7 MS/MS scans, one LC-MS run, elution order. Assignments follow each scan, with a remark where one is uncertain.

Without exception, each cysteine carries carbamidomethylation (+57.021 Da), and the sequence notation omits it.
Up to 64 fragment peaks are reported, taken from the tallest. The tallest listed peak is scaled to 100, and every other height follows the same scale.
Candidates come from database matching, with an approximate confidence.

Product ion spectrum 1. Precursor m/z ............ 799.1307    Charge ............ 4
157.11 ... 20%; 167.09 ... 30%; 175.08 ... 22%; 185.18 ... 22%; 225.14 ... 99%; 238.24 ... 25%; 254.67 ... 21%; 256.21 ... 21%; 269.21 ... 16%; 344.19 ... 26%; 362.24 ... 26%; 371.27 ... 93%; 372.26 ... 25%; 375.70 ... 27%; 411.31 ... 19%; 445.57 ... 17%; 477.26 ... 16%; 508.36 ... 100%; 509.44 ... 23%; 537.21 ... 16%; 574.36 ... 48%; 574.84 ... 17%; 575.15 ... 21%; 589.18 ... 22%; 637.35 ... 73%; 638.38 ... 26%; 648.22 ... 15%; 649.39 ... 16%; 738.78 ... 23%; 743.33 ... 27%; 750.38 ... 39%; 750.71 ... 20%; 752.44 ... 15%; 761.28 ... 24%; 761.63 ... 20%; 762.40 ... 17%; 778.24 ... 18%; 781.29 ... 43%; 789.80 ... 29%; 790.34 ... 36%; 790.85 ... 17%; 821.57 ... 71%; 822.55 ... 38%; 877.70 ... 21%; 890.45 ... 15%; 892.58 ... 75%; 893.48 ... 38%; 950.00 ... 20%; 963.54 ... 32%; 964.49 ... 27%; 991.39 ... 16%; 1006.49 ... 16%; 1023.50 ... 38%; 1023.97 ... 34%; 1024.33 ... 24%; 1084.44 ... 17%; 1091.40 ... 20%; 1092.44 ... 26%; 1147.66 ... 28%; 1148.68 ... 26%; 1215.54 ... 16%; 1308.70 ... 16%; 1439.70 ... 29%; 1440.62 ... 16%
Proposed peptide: SHHDGNLESDSFLKFDSEPSAAALEHPVR picked at isotope +1
Probability correct: 0.99
Competing matches: n/a
Annotated peaks:
y1 +R: 175.08
y3 +PV: 371.27
y4 +H: 508.36
y4 2+: 254.67
y5 +E: 637.35
y6 +L: 750.38
y7 +A: 821.57
y7 2+: 411.31
y8 +A: 892.58
y9 +A: 963.54
y11 +PS: 1147.66
y11 2+: 574.36
y16 2+: 877.70
b2 +SH: 225.14
b3 +H: 362.24
b4 +D: 477.26
b6 +GN: 648.22
b7 +L: 761.28
b8 +E: 890.45
b10 +SD: 1092.44
b13 +SFL: 1439.70
b18 2+: 1023.50
y1-H2O: 157.11
y2-H2O: 256.21
b3-H2O: 344.19
b7-H2O: 743.33
b17-H2O 2+: 950.00
y3 isotope: 372.26
y4 isotope: 509.44
y5 isotope: 638.38
y7 isotope: 822.55
y8 isotope: 893.48
y11 isotope: 1148.68
b13 isotope: 1440.62

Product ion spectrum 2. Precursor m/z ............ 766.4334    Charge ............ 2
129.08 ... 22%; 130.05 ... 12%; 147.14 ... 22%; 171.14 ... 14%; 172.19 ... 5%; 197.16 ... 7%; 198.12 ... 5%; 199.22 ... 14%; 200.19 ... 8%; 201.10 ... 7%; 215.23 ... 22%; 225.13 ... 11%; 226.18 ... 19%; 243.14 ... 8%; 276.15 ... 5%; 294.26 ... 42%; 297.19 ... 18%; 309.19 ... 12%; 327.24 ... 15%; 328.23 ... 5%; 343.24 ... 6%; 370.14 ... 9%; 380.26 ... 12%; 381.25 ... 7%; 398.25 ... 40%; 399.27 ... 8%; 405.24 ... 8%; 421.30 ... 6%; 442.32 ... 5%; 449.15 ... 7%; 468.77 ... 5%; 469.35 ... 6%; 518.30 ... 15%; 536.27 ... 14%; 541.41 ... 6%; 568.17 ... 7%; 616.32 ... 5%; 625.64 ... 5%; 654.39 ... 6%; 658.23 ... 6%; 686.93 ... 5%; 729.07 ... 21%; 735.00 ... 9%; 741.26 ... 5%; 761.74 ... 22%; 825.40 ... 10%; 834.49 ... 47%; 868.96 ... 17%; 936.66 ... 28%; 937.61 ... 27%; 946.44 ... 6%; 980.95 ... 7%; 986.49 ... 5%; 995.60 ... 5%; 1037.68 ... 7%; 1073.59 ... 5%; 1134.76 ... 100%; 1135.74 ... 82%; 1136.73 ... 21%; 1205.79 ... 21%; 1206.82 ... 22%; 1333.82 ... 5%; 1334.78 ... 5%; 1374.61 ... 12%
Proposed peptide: TPQAPTPANLVVGPR(+14.02)
Probability correct: 0.85
Competing matches: n/a
Annotated peaks:
y3 +GPR(+14.02): 343.24
y4 +V: 442.32
y5 +V: 541.41
y6 +L: 654.39
y9 +PAN: 936.66
y9 2+: 468.77
y10 +T: 1037.68
y11 +P: 1134.76
y12 +A: 1205.79
y13 +Q: 1333.82
b2 +TP: 199.22
b3 +Q: 327.24
b4 +A: 398.25
b3-H2O: 309.19
b4-H2O: 380.26
b11-NH3: 1073.59
a2 or y1-H2O: 171.14
b4 isotope: 399.27
y11 isotope: 1135.74
y13 isotope: 1334.78

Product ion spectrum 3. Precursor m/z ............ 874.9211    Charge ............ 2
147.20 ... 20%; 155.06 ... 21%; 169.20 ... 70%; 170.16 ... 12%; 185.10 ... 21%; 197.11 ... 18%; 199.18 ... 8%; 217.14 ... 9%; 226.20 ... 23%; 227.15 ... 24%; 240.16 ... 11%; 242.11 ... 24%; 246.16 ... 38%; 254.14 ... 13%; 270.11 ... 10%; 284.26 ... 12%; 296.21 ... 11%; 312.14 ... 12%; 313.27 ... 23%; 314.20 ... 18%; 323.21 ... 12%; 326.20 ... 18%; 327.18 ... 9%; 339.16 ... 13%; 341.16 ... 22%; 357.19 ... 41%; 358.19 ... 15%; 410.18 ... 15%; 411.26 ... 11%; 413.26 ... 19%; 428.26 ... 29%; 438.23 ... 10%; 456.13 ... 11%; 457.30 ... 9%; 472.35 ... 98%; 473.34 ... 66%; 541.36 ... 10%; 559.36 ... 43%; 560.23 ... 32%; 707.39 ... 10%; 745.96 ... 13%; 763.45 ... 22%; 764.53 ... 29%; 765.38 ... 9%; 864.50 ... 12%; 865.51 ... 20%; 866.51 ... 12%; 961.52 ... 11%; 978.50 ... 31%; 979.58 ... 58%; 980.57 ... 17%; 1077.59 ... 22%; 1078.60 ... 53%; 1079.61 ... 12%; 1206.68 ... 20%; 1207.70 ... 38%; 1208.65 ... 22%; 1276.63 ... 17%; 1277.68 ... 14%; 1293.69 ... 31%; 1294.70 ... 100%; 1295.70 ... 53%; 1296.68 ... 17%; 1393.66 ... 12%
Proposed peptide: N(+0.98)SGPVSEVNTGFSPEVK
Probability correct: 0.55
Competing matches: NSGPVSEVN(+0.98)TGFSPEVK (confidence 0.35)
Positional isomers that this scan does not fully resolve.
Annotated peaks (best match):
y1 +K: 147.20
y2 +V: 246.16
y4 +PE: 472.35
y5 +S: 559.36
y7 +GF: 763.45
y8 +T: 864.50
y9 +N: 978.50
y10 +V: 1077.59
y11 +E: 1206.68
y12 +S: 1293.69
b4: 357.19
b5 +V: 456.13
y5-H2O: 541.36
y9-NH3: 961.52
y12-NH3: 1276.63
b2-H2O: 185.10
b3-H2O: 242.11
b4-H2O: 339.16
b5-H2O: 438.23
a5: 428.26

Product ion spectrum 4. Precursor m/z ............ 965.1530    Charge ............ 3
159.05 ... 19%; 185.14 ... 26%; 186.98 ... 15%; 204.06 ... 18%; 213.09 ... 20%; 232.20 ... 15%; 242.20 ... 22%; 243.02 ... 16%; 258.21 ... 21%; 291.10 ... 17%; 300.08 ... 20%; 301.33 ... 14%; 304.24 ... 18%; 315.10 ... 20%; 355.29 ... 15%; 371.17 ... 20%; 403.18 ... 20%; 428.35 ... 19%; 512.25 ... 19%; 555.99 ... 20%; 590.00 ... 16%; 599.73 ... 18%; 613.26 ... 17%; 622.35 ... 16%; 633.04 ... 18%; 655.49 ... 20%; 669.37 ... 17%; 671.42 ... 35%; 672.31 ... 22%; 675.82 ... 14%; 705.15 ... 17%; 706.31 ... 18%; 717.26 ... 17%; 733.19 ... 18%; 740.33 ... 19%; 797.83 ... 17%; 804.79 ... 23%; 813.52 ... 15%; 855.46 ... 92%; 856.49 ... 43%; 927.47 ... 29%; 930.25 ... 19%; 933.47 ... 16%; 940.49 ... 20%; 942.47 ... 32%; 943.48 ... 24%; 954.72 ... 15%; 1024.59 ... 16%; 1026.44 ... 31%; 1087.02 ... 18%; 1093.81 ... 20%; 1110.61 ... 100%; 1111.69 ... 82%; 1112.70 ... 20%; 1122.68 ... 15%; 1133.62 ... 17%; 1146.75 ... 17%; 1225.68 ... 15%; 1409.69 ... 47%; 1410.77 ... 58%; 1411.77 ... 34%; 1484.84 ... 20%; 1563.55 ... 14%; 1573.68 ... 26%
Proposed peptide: LKSTTDSPPWQLEPSDPASPSPSQALR picked at isotope +1
Probability correct: 0.90
Competing matches: n/a
Annotated peaks:
y6: 671.42
y8 +PS: 855.46
y8 2+: 428.35
y9 +S: 942.47
y11 +PA: 1110.61
y11 2+: 555.99
y12 +D: 1225.68
y12 2+: 613.26
y14 +PS: 1409.69
b2 +LK: 242.20
b9: 927.47
b17 2+: 940.49
y7-H2O: 740.33
immonium W: 159.05
y8 isotope: 856.49
y9 isotope: 943.48

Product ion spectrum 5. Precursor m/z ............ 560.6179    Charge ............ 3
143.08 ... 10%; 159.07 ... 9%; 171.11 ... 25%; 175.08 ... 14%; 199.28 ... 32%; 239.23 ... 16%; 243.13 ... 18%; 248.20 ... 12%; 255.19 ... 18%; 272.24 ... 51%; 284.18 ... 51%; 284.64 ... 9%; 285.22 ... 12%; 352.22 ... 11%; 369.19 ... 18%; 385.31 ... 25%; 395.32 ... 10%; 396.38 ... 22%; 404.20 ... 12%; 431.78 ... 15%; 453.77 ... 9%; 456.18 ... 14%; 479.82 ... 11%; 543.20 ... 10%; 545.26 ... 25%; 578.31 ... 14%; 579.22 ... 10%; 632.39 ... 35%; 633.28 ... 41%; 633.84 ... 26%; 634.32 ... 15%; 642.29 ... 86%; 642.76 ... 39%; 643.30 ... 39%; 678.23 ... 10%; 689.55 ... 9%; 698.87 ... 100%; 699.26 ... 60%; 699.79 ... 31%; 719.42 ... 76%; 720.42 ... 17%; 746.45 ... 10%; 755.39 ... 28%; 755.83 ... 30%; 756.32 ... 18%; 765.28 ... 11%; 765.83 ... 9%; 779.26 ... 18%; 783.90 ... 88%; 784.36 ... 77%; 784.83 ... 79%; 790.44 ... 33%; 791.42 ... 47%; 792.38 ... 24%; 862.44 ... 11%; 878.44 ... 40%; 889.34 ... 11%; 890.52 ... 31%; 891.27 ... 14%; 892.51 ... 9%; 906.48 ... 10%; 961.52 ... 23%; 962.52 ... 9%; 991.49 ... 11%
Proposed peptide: LGLIQEDVASSCIPR plus a sodium ion in place of a proton (+21.982 Da), site not determined
Probability correct: 0.90
Competing matches: n/a
Annotated peaks:
y1 +R: 175.08
y2 +P: 272.24
y3 +I: 385.31
y4 +C: 545.26
y5 +S: 632.39
y6 +S: 719.42
y7 +A: 790.44
y10 2+ +ED(+21.98)V: 578.31
y11 2+ +Q: 642.29
y12 2+ +I: 698.87
y13 2+ +L: 755.39
y14 2+ +G: 783.90
b2 +LG: 171.11
b3 +L: 284.18
b7: 791.42
b8 +V: 890.52
b9 +A: 961.52
y2-NH3: 255.19
y6 isotope: 720.42
b7 isotope: 792.38
b9 isotope: 962.52

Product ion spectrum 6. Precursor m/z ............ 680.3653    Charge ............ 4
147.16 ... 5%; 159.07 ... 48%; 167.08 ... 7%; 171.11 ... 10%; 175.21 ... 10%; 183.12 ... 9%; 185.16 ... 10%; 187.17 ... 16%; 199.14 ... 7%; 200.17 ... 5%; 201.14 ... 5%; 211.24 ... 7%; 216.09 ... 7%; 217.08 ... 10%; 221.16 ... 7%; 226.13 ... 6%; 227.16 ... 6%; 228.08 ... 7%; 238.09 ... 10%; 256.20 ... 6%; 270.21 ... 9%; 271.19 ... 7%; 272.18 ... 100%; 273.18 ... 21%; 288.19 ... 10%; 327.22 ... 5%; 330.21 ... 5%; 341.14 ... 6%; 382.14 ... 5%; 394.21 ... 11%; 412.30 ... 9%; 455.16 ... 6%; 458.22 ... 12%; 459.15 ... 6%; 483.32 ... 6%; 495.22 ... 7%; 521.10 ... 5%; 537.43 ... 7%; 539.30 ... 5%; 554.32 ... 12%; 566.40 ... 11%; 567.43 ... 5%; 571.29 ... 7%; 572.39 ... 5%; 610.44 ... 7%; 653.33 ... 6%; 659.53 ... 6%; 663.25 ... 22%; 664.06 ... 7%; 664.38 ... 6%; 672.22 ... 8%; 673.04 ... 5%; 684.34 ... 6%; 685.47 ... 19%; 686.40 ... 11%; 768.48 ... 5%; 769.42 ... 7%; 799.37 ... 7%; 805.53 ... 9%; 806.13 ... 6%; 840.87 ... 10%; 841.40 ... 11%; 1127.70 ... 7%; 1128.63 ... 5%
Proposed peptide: TPAAAAAMNLASPR(+14.02)TAVAPSAVNLADPR
Probability correct: 0.30
Competing matches: n/a
Annotated peaks:
y1 +R: 175.21
y2 +P: 272.18
y4 +AD: 458.22
y5 +L: 571.29
y6 +N: 685.47
b2 +TP: 199.14
b3 +A: 270.21
b4 +A: 341.14
b5 +A: 412.30
b6 +A: 483.32
b7 +A: 554.32
b9 +MN: 799.37
b5-H2O: 394.21
a2 or b4 2+: 171.11
y26 3+ or b18 2+: 840.87
y6 isotope: 686.40

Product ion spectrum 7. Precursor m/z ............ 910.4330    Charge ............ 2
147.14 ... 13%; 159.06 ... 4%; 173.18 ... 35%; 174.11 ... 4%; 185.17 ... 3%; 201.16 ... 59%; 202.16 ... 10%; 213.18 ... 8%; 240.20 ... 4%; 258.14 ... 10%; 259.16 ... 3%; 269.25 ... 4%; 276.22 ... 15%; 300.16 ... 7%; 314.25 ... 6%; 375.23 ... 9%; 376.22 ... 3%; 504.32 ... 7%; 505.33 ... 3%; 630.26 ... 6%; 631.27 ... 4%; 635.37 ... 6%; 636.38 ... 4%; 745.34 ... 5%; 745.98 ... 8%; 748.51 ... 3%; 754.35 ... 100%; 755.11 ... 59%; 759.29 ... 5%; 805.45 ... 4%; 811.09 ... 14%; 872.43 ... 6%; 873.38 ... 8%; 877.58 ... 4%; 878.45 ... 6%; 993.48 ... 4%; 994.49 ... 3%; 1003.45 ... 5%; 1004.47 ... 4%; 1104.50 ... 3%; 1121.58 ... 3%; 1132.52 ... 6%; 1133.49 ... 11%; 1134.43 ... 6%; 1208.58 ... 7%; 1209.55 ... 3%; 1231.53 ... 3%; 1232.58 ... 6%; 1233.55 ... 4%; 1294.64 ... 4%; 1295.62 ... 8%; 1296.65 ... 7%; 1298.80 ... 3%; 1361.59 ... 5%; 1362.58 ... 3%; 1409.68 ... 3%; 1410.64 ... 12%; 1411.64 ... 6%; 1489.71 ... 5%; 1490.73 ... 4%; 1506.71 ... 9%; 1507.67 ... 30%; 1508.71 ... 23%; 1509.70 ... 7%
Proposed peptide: SLLPNSSQ(+0.98)DELMEVEK
Probability correct: 0.40
Competing matches: n/a
Annotated peaks:
y1 +K: 147.14
y2 +E: 276.22
y3 +V: 375.23
y4 +E: 504.32
y5 +M: 635.37
y6 +L: 748.51
y7 +E: 877.58
y9 +Q(+0.98)D: 1121.58
y10 +S: 1208.58
y11 +S: 1295.62
y12 +N: 1409.68
y13 +P: 1506.71
b2 +SL: 201.16
b3 +L: 314.25
y2-H2O: 258.14
y9-NH3: 1104.50
y13-NH3: 1489.71
a2: 173.18
y3 isotope: 376.22
y4 isotope: 505.33
y10 isotope: 1209.55
y11 isotope: 1296.65
y13-NH3 isotope: 1490.73

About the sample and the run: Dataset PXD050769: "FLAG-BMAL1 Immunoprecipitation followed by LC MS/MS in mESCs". The sample under study is from Mus musculus. The sample: strain: embryonic stem cells; material: nuclear extract; genotype: FLAG-BMAL1 expressing; treatment: anti-FLAG immunoprecipitation; extract: anti-FLAG pull-down, on-bead tryptic digest. For digestion, trypsin was used. Instrument used: LTQ Orbitrap. Fragmentation used: HCD. Expect fragment mass errors of up to 0.5 m/z.